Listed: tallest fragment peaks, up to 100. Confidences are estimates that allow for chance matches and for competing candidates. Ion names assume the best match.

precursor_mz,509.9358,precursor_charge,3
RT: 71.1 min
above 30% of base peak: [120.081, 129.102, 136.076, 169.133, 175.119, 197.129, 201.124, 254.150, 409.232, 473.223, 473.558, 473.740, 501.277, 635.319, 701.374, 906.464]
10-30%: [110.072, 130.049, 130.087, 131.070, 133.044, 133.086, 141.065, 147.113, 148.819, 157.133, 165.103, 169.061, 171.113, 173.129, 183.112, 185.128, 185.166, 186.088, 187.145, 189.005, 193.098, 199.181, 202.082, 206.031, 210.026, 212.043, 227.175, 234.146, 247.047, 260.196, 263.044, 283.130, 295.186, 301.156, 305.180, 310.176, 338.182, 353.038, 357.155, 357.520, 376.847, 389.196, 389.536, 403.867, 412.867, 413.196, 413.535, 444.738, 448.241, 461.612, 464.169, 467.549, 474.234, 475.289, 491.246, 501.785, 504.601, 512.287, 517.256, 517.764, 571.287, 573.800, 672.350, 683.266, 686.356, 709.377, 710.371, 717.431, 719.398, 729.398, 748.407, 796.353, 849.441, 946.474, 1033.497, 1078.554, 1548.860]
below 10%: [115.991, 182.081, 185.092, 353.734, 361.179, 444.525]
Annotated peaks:
- y1 +R, 175.119
- y4 +SHL, 512.287
- y6 +SS, 686.356
- y8 +PY, 946.474
- y8^2+, 473.740
- y9 +S, 1033.497
- y9^2+, 517.256
- y10^2+ +I, 573.800
- y12^3+ +PV, 448.241
- b2 +AN, 186.088
- b2-NH3, 169.061
- H immonium, 110.072
- Y immonium, 136.076
Top hit: ANPVISPYSSSHLR [0.99]
Modifications: none | Mass error: +0.9 ppm | Share of listed intensity explained: 17% | Bonds covered: 7 of 13 | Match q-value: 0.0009 | Neutral mass: 1526.786 Da

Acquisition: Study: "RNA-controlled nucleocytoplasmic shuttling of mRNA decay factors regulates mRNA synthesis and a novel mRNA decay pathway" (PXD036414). Sample origin: Saccharomyces cerevisiae. Protein digestion was performed with trypsin. Fragmentation by HCD; spectra measured on Q Exactive.